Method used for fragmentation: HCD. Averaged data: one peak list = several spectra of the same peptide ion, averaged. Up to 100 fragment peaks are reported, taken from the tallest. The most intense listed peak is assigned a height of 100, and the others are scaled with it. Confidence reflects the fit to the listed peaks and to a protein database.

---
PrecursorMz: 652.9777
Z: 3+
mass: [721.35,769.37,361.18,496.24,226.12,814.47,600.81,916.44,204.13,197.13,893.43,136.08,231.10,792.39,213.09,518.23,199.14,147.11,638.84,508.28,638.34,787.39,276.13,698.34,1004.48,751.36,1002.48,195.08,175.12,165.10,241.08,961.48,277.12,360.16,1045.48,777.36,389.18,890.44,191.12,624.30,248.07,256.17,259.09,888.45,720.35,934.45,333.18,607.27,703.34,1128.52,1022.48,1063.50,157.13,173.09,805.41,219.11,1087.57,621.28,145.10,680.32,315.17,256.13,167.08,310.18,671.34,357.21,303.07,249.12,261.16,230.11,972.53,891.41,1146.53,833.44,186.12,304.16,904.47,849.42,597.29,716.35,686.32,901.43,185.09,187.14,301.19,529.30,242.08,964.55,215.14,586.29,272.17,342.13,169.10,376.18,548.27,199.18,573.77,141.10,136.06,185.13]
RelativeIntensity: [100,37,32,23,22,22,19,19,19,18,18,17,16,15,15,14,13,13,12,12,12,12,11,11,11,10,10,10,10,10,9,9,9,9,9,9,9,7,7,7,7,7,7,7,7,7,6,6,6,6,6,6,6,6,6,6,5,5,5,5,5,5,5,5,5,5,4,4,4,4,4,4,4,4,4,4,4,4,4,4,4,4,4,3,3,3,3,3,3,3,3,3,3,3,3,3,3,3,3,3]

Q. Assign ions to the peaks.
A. 147.11 is y(1); 204.13 is y(2); 333.18 is y(3); 496.24 is y(4); 624.30 is y(5); 721.35 is y(6); 361.18 is y(6)(2+); 792.39 is y(7); 893.43 is y(8); 1022.48 is y(9); 259.09 is b(2); 186.12 is y(2)-H2O; 315.17 is y(3)-H2O; 607.27 is y(5)-NH3; 703.34 is y(6)-H2O; 1004.48 is y(9)-H2O; 241.08 is b(2)-H2O; 342.13 is b(3)-H2O; 231.10 is a(2); 389.18 is int(PQY); 518.23 is int(PQYE); 136.08 is imm(Y); 242.08 is b(2)-H2O iso1

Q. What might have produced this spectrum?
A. EETGK[Propionamide]TAFETAPQYEGK (prob. 0.99)

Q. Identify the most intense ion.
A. Assignment for m/z 721.35: y(6), i.e. the last 6 residues (PQYEGK), charge 1+.

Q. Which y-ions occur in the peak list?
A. y1, y2, y3, y4, y5, y6, y7, y8 and y9.

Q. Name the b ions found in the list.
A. b2.

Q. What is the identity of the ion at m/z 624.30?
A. m/z: 624.30 | Ion: y(5) | Description: the last 5 residues (QYEGK), charge 1+